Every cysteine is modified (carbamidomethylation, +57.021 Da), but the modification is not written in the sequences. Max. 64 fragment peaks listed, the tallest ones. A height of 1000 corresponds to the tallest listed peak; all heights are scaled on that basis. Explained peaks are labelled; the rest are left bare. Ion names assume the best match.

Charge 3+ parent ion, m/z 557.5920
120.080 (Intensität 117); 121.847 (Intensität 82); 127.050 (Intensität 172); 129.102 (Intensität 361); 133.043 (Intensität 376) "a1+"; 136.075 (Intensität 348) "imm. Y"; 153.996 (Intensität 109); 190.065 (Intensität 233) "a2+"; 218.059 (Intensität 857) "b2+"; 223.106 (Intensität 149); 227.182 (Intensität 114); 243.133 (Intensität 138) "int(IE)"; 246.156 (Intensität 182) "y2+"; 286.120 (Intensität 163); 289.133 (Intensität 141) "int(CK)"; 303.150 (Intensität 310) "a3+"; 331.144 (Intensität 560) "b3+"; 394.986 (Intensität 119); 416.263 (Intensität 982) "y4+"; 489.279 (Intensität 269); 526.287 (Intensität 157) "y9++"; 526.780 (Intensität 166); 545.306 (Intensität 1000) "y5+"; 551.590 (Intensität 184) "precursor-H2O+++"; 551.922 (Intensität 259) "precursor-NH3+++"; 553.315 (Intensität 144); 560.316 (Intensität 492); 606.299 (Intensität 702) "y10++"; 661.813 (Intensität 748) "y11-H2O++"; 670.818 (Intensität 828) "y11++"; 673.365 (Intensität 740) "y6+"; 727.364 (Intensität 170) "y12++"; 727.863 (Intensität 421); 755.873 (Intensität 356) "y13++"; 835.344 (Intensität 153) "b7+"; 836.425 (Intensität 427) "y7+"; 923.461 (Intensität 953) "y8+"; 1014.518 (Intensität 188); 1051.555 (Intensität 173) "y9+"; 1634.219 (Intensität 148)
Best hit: CGIECKSYQEGLAR [almost certain]
Modified residues: only the fixed ones | Chemical formula: C68H111N21O24S2 | Theoretical neutral mass: 1669.7552 Da | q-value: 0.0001 | Species: Homo sapiens | Precursor neutral mass: 1669.754 Da | Stretches of unproven order: G11-L12, A13-R14

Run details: Organism(s): Homo sapiens. The sample: strain: HAP1; material: cells; genotype: ADO knockout, transfected with JUNB-FLAG plasmid; health: chronic myelogenous leukemia derived cell line; treatment: non-targeting control siRNA; dose: 25 nM siRNA; medium: IMDM; extract: JUNB-FLAG immunoprecipitation (Flag-Trap), Arg-C digest. The instrument was Orbitrap Eclipse, and the fragmentation method was HCD.